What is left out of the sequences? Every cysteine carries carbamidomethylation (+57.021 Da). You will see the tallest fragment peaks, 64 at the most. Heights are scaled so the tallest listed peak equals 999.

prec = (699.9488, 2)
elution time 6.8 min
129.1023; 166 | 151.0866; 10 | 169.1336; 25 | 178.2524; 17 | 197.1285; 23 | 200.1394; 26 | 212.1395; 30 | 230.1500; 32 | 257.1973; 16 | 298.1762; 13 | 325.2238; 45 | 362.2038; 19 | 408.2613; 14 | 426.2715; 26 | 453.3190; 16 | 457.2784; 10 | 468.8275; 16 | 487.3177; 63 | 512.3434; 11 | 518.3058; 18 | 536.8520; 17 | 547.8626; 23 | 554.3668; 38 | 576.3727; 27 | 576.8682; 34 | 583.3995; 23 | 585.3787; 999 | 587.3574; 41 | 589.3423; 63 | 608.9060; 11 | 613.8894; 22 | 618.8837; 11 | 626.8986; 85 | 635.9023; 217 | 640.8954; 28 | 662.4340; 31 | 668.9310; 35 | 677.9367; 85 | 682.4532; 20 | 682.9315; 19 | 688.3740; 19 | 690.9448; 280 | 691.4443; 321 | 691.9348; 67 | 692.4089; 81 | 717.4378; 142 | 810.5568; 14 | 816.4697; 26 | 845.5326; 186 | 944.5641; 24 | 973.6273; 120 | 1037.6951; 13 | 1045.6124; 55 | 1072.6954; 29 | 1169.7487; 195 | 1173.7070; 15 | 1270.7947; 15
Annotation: int. PV-CO = 169.1336; int. PV = 197.1285; int. KA = 200.1394; b2-H2O = 212.1395; b2 = 230.1500; int. KK = 257.1973; int. TPV = 298.1762; int. PVK = 325.2238; y4 = 362.2038; b4-H2O = 408.2613; b4 = 426.2715; int. PVKK = 453.3190; y9^2 = 487.3177; y5 = 518.3058; y10^2 = 536.8520; b5 = 554.3668; y11-H2O^2 = 576.3727; y11-NH3^2 = 576.8682; b10^2 = 583.3995; y11^2 = 585.3787; y6 = 589.3423; y12-H2O^2 = 626.8986; y12^2 = 635.9023; b12^2 = 662.4340; precursor-H2O^2 = 690.9448; precursor-H2O^2 M+1 = 691.4443; y7 = 717.4378; b7 = 810.5568; y8 = 845.5326; y9 = 973.6273; b9 = 1037.6951; y10 = 1072.6954; y11 = 1169.7487; y12 = 1270.7947
First choice: KTPVKKKARKSAG (99%)
Chemical formula: C61H115N21O16
Calculated monoisotopic mass: 1397.8831 Da
Mass error: -0.0 ppm
Matched intensity: 80%
Bond coverage: 11 of 12
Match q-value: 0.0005
Specificity: one end was not made by the enzyme
Order not fixed by the main ion series: S11-A12

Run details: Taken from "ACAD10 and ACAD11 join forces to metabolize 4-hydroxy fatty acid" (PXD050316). Source species: Homo sapiens. Experimental condition: material: cell lysate affinity pull-down; extract: anti-HA pull-down. The digesting enzyme was Glu-C. Mass spectrometer Orbitrap Fusion Lumos, fragmentation HCD.